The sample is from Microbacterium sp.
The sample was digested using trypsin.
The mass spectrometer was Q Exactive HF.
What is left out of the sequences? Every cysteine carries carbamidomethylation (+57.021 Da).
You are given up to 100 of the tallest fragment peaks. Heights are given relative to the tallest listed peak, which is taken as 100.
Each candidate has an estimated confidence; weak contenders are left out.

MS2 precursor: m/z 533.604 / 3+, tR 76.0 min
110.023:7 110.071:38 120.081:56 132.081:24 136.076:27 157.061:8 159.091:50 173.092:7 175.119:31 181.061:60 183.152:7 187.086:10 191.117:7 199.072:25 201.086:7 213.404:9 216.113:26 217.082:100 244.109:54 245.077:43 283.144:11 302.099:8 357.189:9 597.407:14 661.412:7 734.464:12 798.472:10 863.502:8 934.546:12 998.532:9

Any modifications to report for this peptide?
Yes, oxidation on M9.

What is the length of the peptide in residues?
It has 13 residues.

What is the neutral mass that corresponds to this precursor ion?
Result 1597.790 Da; calc: (m/z − 1.00728) × 3.

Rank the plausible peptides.
DEGWLAEHM(ox)LLIR [confident, 99%]

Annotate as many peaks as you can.
110.071 [H immonium], 159.091 [W immonium], 173.092 [int. AE-28], 175.119 [y1], 201.086 [int. AE], 216.113 [int. GW-28], 217.082 [a2], 244.109 [int. GW], 245.077 [b2], 302.099 [b3], 597.407 [y5-64], 661.412 [y5], 734.464 [y6-64], 798.472 [y6], 934.546 [y8-64], 998.532 [y8]

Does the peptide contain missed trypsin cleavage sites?
There are none.

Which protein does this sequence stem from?
Phosphoenolpyruvate carboxykinase [GTP] (pckG, A0A4Y3QGD3, Microbacterium testaceum), residues 265 to 277; the same sequence is also encoded elsewhere (other genes: 2).